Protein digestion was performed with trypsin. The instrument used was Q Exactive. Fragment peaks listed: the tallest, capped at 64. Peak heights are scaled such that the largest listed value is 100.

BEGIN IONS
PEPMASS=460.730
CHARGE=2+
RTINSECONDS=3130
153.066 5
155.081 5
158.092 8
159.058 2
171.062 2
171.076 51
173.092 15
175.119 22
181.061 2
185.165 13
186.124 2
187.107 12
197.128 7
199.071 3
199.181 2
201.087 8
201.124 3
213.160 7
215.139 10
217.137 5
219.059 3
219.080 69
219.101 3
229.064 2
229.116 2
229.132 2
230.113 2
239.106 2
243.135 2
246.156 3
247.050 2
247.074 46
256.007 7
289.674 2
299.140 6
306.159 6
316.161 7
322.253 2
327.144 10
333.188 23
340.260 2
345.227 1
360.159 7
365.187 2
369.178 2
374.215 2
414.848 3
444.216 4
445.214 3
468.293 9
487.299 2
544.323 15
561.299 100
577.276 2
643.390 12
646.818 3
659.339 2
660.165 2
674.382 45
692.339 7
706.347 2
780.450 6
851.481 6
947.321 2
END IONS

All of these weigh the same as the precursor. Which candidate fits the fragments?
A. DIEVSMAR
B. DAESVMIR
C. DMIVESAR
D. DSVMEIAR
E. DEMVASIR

C, i.e. DMIVESAR. How many b and y ions match? 4 for A, 1 for B, 7 for C, 2 for D and 1 for E.

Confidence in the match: high, 98%
Fragment annotation: [(158.09, "y1-NH3"), (175.12, "y1"), (185.17, "internal-IV-CO"), (201.12, "internal-VE-CO"), (213.16, "internal-IV"), (219.08, "a2"), (229.06, "b2-H2O"), (229.12, "internal-VE"), (229.13, "y2-NH3"), (246.16, "y2"), (247.07, "b2"), (316.16, "y3-NH3"), (333.19, "y3"), (360.16, "b3"), (444.22, "y4-H2O"), (561.30, "y5"), (674.38, "y6")]